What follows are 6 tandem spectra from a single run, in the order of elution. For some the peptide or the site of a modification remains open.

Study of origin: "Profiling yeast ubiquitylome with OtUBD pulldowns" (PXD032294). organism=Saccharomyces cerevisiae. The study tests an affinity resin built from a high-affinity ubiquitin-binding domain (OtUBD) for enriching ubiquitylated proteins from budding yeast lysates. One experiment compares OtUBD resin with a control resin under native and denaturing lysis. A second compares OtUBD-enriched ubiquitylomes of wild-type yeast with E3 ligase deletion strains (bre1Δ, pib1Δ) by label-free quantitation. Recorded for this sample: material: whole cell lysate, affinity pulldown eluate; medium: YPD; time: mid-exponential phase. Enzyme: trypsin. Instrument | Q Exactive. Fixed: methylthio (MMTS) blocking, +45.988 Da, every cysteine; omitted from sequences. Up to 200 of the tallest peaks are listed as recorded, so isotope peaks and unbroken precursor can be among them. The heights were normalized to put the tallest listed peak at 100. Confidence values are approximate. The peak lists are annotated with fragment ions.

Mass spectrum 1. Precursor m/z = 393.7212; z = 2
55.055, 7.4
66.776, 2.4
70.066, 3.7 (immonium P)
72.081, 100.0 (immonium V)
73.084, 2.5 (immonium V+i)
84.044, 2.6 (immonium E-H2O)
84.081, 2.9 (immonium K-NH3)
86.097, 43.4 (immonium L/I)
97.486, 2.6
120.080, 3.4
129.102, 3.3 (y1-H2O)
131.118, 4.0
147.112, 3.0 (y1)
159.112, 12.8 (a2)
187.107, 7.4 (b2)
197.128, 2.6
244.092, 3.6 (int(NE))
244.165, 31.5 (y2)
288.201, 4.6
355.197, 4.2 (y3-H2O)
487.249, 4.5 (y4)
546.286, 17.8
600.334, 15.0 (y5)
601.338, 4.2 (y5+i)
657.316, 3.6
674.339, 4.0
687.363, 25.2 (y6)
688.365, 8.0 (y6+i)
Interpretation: VSINEPK
ID confidence: confident, 99%
Elemental formula: C34H59N9O12

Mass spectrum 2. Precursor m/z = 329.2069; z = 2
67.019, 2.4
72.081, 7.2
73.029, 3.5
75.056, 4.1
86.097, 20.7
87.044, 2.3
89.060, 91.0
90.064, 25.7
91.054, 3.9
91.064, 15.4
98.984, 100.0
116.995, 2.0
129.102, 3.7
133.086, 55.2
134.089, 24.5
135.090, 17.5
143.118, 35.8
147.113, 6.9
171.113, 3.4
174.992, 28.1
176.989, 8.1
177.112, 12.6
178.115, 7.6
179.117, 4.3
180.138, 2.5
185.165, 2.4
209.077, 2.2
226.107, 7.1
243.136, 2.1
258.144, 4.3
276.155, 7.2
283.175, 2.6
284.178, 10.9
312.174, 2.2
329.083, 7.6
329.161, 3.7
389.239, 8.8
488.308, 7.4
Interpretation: not identified

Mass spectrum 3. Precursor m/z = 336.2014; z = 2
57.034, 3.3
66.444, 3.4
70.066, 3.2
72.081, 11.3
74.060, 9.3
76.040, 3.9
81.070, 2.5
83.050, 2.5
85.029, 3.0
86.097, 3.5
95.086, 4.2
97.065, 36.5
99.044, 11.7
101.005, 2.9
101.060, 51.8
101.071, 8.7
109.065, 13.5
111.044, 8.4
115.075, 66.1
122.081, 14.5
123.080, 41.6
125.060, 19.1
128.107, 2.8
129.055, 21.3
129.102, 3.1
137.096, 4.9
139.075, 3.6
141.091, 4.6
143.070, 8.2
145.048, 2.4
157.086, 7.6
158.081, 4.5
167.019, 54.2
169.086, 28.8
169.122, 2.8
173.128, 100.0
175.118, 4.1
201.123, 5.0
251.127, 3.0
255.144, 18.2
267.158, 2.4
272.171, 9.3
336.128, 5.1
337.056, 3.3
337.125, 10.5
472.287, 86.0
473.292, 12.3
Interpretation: not identified

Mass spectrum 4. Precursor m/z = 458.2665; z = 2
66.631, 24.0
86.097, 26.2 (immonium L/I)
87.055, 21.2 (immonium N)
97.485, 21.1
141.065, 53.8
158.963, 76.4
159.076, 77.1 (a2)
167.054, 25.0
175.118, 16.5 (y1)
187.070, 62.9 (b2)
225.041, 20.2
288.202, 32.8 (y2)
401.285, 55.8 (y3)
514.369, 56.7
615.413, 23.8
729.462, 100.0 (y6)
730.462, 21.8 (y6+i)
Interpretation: GELTNILR
ID confidence: leaning, 70%

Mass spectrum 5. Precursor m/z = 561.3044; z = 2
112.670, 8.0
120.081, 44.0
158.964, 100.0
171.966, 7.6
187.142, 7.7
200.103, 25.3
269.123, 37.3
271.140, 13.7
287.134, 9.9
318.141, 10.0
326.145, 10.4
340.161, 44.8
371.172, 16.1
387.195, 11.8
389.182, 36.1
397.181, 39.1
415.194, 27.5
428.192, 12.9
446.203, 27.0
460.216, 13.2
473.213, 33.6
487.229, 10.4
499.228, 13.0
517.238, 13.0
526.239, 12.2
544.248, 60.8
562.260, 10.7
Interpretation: no peptide assigned

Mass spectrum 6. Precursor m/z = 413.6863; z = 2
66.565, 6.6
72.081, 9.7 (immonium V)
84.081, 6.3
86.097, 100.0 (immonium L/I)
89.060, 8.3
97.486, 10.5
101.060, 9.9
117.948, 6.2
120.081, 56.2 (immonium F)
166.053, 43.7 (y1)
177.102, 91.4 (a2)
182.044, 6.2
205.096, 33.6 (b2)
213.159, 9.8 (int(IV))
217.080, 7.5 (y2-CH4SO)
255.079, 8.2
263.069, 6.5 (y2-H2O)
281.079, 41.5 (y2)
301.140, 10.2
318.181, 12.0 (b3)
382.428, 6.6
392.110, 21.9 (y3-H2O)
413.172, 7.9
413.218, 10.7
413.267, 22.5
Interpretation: GFIVEDM[+15.9949]
ID confidence: confident, 98%
Elemental formula: C36H55N7O13S